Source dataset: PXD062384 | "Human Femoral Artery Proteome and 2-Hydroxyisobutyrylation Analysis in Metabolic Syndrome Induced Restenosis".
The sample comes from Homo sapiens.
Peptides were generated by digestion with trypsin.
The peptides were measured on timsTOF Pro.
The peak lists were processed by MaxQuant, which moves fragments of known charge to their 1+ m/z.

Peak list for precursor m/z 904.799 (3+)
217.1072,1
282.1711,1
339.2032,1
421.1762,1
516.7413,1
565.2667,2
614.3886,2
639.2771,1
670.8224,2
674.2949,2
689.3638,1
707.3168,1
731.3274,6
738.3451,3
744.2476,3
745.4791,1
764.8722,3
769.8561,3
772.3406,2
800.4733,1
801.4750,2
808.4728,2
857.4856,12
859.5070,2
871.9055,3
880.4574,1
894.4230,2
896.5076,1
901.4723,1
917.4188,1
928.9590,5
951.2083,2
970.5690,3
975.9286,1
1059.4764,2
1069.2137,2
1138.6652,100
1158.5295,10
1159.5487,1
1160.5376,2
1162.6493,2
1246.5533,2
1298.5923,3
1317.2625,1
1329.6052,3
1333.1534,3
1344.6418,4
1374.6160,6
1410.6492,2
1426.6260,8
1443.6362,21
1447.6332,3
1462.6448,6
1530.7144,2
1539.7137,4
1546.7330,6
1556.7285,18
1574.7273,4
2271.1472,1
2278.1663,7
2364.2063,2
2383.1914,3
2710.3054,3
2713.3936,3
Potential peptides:
  GSNMFNHLSAVSESIPALGWIAVSPK	very likely, 90%
PTMs: none; Calculated mass: 2711.3741 Da; Explained intensity: 63%
Peak annotations: 339.20 (internal PALG); 614.39 (y6); 731.33 (b14²⁺); 800.47 (y7); 857.49 (y8); 871.91 (b17²⁺); 970.57 (y9); 1059.48 (b10); 1138.67 (y11); 1158.53 (b11); 1374.62 (b13); 1443.64 (b14-H2O); 1546.73 (a15); 1556.73 (b15-H2O); 1574.73 (b15); 2364.21 (b23-H2O)